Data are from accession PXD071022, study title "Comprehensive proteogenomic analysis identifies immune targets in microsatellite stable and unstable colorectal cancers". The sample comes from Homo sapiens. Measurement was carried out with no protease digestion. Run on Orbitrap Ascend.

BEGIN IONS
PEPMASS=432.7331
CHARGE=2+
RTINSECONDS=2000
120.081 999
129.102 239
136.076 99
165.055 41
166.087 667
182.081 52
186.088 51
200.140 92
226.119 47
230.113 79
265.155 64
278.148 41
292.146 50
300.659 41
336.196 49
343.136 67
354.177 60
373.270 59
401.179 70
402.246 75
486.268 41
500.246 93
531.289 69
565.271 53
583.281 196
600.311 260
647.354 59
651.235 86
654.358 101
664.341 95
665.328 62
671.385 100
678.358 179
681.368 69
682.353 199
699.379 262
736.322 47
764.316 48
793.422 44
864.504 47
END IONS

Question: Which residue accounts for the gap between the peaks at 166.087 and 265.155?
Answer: Peak-to-peak difference 99.068; matches valine (V), residue mass 99.068.

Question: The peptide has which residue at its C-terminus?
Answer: Phenylalanine (F)

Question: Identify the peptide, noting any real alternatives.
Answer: AKTQGNVF (confidence 98%)

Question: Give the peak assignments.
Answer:
166.087 → y1
265.155 → y2
665.328 → y6
793.422 → y7
200.140 → b2
486.268 → b5
600.311 → b6
300.659 → b6²⁺
699.379 → b7
583.281 → b6-NH3
292.146 → b6-NH3²⁺
681.368 → b7-H2O
682.353 → b7-NH3
671.385 → a7
186.088 → int(QG)
230.113 → int(TQ)
401.179 → int(TQGN)
120.081 → Imm-F